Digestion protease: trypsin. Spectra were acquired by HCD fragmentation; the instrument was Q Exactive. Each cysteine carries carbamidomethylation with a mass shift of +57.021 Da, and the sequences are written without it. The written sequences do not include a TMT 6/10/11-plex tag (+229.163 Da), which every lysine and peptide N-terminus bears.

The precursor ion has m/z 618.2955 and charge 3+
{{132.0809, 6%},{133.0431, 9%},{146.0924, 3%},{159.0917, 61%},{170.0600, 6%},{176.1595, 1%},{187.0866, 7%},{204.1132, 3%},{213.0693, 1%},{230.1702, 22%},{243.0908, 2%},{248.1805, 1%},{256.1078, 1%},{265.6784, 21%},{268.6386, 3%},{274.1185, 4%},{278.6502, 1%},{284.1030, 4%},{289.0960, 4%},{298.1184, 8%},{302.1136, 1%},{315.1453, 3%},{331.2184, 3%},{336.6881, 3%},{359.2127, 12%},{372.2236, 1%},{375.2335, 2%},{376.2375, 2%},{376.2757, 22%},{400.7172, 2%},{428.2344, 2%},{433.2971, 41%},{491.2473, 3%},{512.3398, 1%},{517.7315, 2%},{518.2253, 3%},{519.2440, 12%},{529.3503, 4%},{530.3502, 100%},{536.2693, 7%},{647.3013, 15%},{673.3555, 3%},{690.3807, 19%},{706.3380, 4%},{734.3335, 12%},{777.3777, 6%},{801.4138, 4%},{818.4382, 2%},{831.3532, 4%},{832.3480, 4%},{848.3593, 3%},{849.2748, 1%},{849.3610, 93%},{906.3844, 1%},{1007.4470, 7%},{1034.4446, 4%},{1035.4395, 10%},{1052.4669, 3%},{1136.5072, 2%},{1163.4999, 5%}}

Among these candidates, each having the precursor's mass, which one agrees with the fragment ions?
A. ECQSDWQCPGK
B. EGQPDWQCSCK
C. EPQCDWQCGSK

Candidate A. b and y ion matches: 13 for A, 2 for B and 2 for C.

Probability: 99%
Explained peaks:
  133.0431 imm C(cam)
  159.0917 imm W
  230.1702 whole tag
  265.6784 y3++
  274.1185 int(DW-CO)
  289.0960 int(CQ)
  302.1136 int(DW)
  315.1453 int(WQ)
  331.2184 a1+
  359.2127 b1+
  376.2757 y1+
  433.2971 y2+
  491.2473 a2+
  512.3398 y3-H2O+
  519.2440 b2+
  530.3502 y3+
  647.3013 b3+
  673.3555 y4-NH3+
  690.3807 y4+
  706.3380 a4+
  734.3335 b4+
  801.4138 y5-NH3+
  818.4382 y5+
  831.3532 b5-H2O+
  849.3610 b5+
  1007.4470 a6+
  1035.4395 b6+
  1163.4999 b7+